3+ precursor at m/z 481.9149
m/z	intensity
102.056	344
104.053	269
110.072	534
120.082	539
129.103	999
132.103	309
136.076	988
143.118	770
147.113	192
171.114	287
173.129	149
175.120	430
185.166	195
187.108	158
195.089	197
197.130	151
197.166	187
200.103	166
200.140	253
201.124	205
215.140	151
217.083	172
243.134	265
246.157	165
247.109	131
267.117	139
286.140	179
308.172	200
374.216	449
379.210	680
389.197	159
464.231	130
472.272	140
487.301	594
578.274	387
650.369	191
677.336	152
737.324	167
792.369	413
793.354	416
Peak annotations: none made
Ranked matches: no peptide assigned
Precursor neutral mass: 1442.723 Da

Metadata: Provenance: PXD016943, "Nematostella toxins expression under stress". Sample species: Nematostella vectensis. The sample: material: whole polyps (3 females pooled); strain: North Carolina population; treatment: control (20 °C, normal conditions). Proteins were digested with trypsin. MS/MS on Q Exactive, fragmentation by HCD.